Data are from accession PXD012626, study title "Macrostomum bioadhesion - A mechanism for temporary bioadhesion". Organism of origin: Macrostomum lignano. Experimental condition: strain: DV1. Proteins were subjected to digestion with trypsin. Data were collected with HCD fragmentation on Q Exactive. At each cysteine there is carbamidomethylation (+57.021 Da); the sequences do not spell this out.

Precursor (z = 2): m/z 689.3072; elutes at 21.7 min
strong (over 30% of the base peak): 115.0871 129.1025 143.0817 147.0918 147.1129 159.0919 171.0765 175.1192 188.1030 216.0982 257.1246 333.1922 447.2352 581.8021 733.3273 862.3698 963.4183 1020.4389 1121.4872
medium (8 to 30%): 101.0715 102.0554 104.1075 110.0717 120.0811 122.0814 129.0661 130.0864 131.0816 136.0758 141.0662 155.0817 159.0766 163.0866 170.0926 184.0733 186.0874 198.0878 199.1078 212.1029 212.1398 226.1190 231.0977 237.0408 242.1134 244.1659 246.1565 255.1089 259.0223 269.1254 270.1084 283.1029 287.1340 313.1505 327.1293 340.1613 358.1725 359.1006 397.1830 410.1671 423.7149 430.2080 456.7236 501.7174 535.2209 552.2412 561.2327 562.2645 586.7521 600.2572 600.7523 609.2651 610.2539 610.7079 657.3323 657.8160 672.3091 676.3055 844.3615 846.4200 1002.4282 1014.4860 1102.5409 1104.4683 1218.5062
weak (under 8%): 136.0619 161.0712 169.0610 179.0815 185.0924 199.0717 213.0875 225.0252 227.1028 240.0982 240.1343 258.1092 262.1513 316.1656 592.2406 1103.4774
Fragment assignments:
  1020.4389 y(9)
  129.1025 y(1)-H2O
  733.3273 y(6)
  143.0817 b(2)
  115.0871 a(2)
  216.0982 int. NT
  447.2352 y(3)
  862.3698 y(7)
  147.1129 y(1)
  963.4183 y(8)
  188.1030 int. NT-CO
  1121.4872 y(10)
  257.1246 b(3)
  159.0919 imm(W)
  333.1922 y(2)
  130.0864 y(1)-NH3
  186.0874 int. AN
  198.0878 int. NT-H2O
  358.1725 b(4)
  562.2645 y(4)
  1002.4282 y(9)-H2O
  102.0554 imm(E)
  552.2412 y(10)-H2O^2+
  609.2651 y(11)-H2O^2+
  159.0766 int. TG
  676.3055 y(5)
  844.3615 y(7)-H2O
  287.1340 int. ANT
  1218.5062 y(11)-NH3
  269.1254 int. ANT-H2O
  501.7174 y(9)-H2O^2+
  1104.4683 y(10)-NH3
  340.1613 b(4)-H2O
  231.0977 int. TE
  131.0816 int. TG-CO
  397.1830 b(5)-H2O
  430.2080 y(3)-NH3
  141.0662 int. TG-H2O
  1103.4774 y(10)-H2O
  316.1656 y(2)-NH3
  240.0982 b(3)-NH3
  213.0875 int. TE-H2O
Best hit: AANTGTEGNDNWK, probability 0.99
Theoretical neutral mass: 1376.5957 Da | Matched intensity: 62% | Backbone bonds with an ion: 11 of 12 | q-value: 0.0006 | Precursor neutral mass: 1376.600 Da